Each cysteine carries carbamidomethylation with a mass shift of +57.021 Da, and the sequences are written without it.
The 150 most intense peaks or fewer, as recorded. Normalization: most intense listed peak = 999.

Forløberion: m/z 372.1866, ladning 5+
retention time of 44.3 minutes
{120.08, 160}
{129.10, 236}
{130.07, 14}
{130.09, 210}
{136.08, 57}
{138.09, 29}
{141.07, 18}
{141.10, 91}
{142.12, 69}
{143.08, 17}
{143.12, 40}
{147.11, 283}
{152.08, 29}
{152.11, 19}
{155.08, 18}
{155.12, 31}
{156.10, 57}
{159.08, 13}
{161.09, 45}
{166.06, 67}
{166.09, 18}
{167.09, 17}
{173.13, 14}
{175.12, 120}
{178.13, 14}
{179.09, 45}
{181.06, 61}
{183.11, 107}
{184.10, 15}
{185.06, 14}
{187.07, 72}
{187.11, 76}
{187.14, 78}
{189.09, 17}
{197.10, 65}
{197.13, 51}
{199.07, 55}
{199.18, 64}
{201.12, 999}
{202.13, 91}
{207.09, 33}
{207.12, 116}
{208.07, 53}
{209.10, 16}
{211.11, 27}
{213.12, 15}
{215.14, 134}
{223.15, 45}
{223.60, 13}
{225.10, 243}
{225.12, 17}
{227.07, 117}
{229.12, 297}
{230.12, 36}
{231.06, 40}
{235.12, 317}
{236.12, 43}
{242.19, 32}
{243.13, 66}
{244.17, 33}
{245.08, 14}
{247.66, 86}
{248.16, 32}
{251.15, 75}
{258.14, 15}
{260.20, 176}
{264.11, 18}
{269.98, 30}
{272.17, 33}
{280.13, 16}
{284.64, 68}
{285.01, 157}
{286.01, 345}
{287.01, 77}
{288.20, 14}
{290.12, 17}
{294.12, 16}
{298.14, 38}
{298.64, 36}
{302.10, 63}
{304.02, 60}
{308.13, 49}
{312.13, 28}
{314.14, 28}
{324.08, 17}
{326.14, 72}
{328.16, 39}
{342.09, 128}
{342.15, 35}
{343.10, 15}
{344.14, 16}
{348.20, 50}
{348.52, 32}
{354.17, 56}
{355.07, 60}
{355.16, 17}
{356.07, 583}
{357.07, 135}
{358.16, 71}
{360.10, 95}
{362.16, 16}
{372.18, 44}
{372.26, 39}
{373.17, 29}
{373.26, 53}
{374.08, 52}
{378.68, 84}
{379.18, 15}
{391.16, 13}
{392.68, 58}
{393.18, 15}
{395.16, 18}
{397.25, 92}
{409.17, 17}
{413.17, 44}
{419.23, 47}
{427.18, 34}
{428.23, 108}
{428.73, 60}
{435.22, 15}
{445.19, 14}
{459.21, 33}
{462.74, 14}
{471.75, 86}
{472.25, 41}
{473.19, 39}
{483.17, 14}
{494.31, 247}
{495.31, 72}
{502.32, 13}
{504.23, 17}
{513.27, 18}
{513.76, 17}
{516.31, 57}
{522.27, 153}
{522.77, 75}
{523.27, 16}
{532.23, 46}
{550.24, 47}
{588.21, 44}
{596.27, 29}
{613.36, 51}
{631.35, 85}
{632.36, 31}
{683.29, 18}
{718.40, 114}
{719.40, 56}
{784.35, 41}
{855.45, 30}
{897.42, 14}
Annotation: 129.10 y1-H2O; 130.09 y1-NH3; 147.11 y1; 201.12 a2; 202.13 a2 13C; 211.11 b2-H2O; 229.12 b2; 230.12 b2 13C; 242.19 y2-H2O; 247.66 y4++; 248.16 y4++ 13C; 260.20 y2; 342.09 int EDD-H2O; 343.10 int EDD-H2O 13C; 344.14 int DDI; 348.20 int PHI; 348.52 y9+++; 358.16 b3; 360.10 int EDD; 362.16 int HSH; 397.25 y3; 413.17 int TSHS; 419.23 y7-H2O++; 428.23 y7++; 428.73 y7++ 13C; 445.19 a4; 459.21 int HSHP; 462.74 y8-H2O++; 471.75 y8++; 472.25 y8++ 13C; 473.19 b4; 494.31 y4; 495.31 y4 13C; 522.27 y9++; 522.77 y9++ 13C; 588.21 b5; 718.40 y6; 719.40 y6 13C; 855.45 y7; 897.42 b8-H2O
First choice: DLEDDIITSHSHPHIK - 0.99
Mods: none; Formula: C80H125N23O28; Cleavages seen: 12 of 15; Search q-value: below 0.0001; Species: Mus musculus; Observed mass: 1855.897 Da; Residues the ladder does not order: D1-L2, S11-H12

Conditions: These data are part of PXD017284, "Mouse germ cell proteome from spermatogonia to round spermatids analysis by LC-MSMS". The sample comes from Mus musculus. Digestion of the proteins employed trypsin. Fragment spectra were generated by HCD and measured on Q Exactive HF.